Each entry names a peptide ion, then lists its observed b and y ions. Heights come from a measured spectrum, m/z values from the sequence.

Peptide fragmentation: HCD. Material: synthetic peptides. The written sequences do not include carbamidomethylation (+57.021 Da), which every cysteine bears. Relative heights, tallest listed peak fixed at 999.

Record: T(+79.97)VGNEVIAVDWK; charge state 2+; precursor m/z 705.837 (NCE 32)
147.113	390	y1
281.090	80	b2
333.192	989	y2
448.219	589	y3
547.287	340	y4
618.325	809	y5
731.409	999	y6
830.477	679	y7
959.520	280	y8
1073.563	859	y9
1130.584	879	y10
1229.652	360	y11

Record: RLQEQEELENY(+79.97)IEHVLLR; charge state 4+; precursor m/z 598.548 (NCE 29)
175.119	140	y1
264.150	40	b4 2+
270.192	250	b2
288.203	50	y2
328.180	70	b5 2+
392.701	220	b6 2+
398.251	500	b3
401.287	190	y3
457.222	30	b7 2+
493.585	70	y11 3+
500.355	130	y4
527.294	480	b4
561.789	340	y8 2+
579.613	50	y13 3+
618.810	919	y9 2+
637.414	160	y5
655.352	599	b5
683.332	659	y10 2+
739.874	999	y11 2+
766.457	200	y6
784.395	500	b6
804.395	300	y12 2+
868.916	70	y13 2+
879.541	110	y7
913.437	689	b7
1026.521	130	b8

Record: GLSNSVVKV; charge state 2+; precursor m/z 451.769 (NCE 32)
118.086	160	y1
171.113	519	b2
246.181	999	y2
258.145	100	b3
345.250	470	y3
393.229	30	b8 2+
444.318	120	y4
531.350	260	y5
558.288	20	b6
645.393	180	y6
732.425	939	y7
785.452	10	b8

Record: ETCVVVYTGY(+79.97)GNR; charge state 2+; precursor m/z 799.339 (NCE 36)
175.119	260	y1
231.098	40	b2
346.183	30	y3
391.128	290	b3
490.197	170	b4
589.265	40	b5
646.234	380	y5
747.282	539	y6
910.345	949	y7
1009.414	999	y8
1108.482	619	y9
1207.551	170	y10

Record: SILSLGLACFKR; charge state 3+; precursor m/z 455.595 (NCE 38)
175.119	320	y1
201.123	609	b2
303.214	50	y2
305.660	60	y4 2+
341.179	140	y5 2+
397.721	100	y6 2+
426.231	220	y7 2+
450.282	140	y3
482.773	60	y8 2+
526.289	60	y9 2+
610.313	330	y4
681.350	809	y5
794.434	190	y6
851.456	999	y7
964.540	190	y8
1051.572	160	y9

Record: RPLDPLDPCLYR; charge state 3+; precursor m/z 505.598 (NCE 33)
175.119	80	y1
241.640	20	b4 2+
254.161	40	b2
290.166	100	b5 2+
306.152	10	y4 2+
338.182	80	y2
354.679	749	y5 2+
367.245	80	b3
404.222	30	b7 2+
412.192	40	y6 2+
451.266	200	y3
482.272	999	b4
579.325	579	b5
611.297	340	y4
692.409	110	b6
708.350	969	y5
807.436	290	b7
823.377	140	y6

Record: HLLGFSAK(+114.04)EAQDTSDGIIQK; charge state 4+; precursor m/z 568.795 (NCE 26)
147.113	120	y1
251.150	110	b2
275.171	90	y2
328.182	50	b6 2+
364.234	50	b3
380.714	30	y7 2+
388.255	160	y3
421.256	150	b4
431.237	30	y8 2+
484.769	100	b8 2+
501.340	40	y4
504.920	50	b13 3+
533.930	40	b14 3+
549.291	100	b9 2+
558.361	340	y5
568.324	999	b5
568.951	200	y15 3+
584.809	90	b10 2+
648.838	90	b11 2+
655.356	170	b6
673.388	410	y6
706.352	290	b12 2+
726.393	130	b7
756.876	30	b13 2+
760.420	599	y7
773.889	110	y13 2+
800.392	50	b14 2+
809.408	70	y14 2+
861.468	120	y8
886.416	80	b16 2+
942.958	40	b17 2+
976.495	120	y9

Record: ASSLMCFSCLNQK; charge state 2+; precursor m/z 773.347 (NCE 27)
147.113	60	y1
159.076	40	b2
246.108	90	b3
275.171	60	y2
359.193	160	b4
389.214	240	y3
490.233	70	b5
502.298	100	y4
528.734	70	y8 2+
594.254	100	y9 2+
650.264	20	b6
650.796	30	y10 2+
662.329	190	y5
694.312	30	y11 2+
737.828	10	y12 2+
749.361	470	y6
797.332	20	b7
896.429	539	y7
1056.460	999	y8
1187.501	719	y9
1300.585	60	y10
1387.617	50	y11
1399.580	10	b12

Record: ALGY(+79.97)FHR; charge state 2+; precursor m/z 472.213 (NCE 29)
175.119	120	y1
185.128	110	b2
242.150	30	b3
312.178	40	y2
351.642	20	y4 2+
380.152	210	y5 2+
436.694	190	y6 2+
459.246	80	y3
485.180	10	b4
702.276	80	y4
759.297	999	y5
872.381	40	y6

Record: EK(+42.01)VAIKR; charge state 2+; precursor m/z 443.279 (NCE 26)
175.119	210	y1
244.171	40	y4 2+
293.705	100	y5 2+
300.155	280	b2
303.214	250	y2
378.758	200	y6 2+
399.224	80	b3
416.298	210	y3
470.261	30	b4
487.335	829	y4
586.404	999	y5
756.509	20	y6

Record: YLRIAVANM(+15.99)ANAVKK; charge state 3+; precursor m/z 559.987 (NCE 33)
147.113	480	y1
275.208	460	y2
277.155	40	b2
280.182	20	y5 2+
309.192	190	b5 2+
315.700	50	y6 2+
358.726	100	b6 2+
374.276	150	y3
389.218	180	y7 2+
394.245	30	b7 2+
433.256	150	b3
445.313	240	y4
446.239	240	y8 2+
451.266	210	b8 2+
481.758	120	y9 2+
524.784	290	b9 2+
546.340	80	b4
559.356	579	y5
617.377	959	b5
623.353	20	y12 2+
630.393	809	y6
652.843	120	b12 2+
701.403	50	y13 2+
702.377	20	b13 2+
716.445	999	b6
757.945	50	y14 2+
777.429	360	y7
787.482	709	b7
891.472	190	y8
901.525	579	b8
962.509	90	y9
1048.561	20	b9
1061.577	20	y10
1119.598	20	b10
1304.678	20	b12
1403.746	20	b13